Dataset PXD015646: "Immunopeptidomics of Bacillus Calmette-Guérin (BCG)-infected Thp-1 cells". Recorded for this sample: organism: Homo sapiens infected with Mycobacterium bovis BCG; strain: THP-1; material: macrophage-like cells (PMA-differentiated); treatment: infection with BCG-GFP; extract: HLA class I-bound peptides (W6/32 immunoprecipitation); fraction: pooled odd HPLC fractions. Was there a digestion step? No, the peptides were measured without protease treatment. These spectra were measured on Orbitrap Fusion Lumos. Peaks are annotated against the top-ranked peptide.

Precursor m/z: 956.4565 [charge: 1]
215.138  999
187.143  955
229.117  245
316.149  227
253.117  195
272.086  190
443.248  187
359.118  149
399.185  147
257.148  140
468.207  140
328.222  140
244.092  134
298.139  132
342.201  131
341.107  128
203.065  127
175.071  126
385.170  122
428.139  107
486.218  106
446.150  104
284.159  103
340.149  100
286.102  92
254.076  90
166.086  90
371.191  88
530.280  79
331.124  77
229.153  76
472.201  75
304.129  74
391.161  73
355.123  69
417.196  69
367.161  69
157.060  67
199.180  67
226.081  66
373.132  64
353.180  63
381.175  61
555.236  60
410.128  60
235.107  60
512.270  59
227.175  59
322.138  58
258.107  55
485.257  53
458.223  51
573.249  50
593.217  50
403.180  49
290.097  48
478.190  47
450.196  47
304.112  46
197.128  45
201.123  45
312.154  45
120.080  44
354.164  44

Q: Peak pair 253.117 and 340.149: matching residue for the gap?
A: The residue matching the gap of 87.032 is serine (S), residue mass 87.032.

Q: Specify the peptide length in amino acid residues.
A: Peptide length = 9 residues.

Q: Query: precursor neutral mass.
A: Multiplying (m/z − 1.00728) by 1 gives a neutral mass of 955.449 Da.

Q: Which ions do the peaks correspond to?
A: 120.080 (imm. F), 166.086 (y1), 187.143 (a2), 215.138 (b2), 235.107 (y2-18), 253.117 (y2), 272.086 (internal DSS-18), 290.097 (internal DSS), 298.139 (internal IDS-18), 316.149 (internal IDS), 322.138 (y3-18), 328.222 (b3), 340.149 (y3), 342.201 (internal LID), 403.180 (internal IDSS), 443.248 (b4), 512.270 (b5-18), 530.280 (b5)

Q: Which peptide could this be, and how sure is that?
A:
1. TLIDSSSSF [99%]

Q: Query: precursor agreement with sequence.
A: The theoretical m/z is 956.4571, which gives an error of -0.6 ppm.